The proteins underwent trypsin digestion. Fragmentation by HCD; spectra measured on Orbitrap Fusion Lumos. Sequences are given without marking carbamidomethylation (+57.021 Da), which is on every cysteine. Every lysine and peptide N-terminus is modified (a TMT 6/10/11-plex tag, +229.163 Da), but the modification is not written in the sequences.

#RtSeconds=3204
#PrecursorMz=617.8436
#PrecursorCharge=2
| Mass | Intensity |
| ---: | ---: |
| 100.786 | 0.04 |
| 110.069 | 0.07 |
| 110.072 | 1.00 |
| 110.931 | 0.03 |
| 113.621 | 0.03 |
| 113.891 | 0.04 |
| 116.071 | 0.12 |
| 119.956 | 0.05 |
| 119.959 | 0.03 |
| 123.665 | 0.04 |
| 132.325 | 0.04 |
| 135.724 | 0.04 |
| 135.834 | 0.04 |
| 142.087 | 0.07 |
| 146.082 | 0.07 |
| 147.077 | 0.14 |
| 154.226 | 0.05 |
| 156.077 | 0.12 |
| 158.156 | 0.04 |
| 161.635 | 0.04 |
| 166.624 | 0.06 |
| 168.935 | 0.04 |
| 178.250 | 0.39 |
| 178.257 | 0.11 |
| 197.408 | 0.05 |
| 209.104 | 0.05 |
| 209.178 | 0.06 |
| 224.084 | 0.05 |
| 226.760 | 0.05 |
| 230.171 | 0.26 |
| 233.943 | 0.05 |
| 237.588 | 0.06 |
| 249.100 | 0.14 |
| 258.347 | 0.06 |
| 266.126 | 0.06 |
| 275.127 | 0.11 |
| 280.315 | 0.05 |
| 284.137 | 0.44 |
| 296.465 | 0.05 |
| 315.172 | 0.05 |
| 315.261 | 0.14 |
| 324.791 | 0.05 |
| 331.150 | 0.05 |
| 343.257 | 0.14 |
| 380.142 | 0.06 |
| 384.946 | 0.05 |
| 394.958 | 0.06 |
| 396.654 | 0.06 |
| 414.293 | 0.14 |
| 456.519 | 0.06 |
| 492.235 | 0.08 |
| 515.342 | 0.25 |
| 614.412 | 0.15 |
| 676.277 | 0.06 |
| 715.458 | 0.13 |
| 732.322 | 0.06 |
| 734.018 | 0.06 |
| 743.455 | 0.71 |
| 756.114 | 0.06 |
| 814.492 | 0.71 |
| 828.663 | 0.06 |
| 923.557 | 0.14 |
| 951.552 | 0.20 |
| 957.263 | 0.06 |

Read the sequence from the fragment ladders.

Since the precursor at m/z 617.8436 has charge 2+, its neutral mass is 1233.673 Da.

y ions read from the C-terminal end; the starting point is water plus a proton (19.018):
y1 147.077: +128.059 = Q
y2 284.137: +137.060 = H
y4 492.235: +208.098 = a gap consistent with A + H
Difference between MH+ and the last y ion: 742.44 = unidentified residues

b series (read from the N-terminus; start 1.007, a proton):
b1 343.257: +342.250 = L/I with the terminal +229.16
b2 414.293: +71.036 = A
b3 515.342: +101.049 = T
b4 614.412: +99.070 = V
b5 743.455: +129.043 = E
b6 814.492: +71.037 = A
b7 951.552: +137.060 = H
From the end of the b ladder to the whole peptide (MH+, less water): 265.12 = a gap consistent with H + Q

This spectrum was matched to IATVEAHHQ, which has a computed mass of 1233.667 Da. Note that the steps do not separate L from I.

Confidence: very strong, 99%
Peak annotations:
mz,ion
110.07,H immonium
814.49,b6
743.46,b5
284.14,y2
230.17,tag ion
515.34,b3
951.55,b7
614.41,b4
343.26,b1
414.29,b2
923.56,a7
147.08,y1
315.26,a1
715.46,a5
275.13,internal HH
492.24,y4
266.13,y2-H2O
209.10,internal AH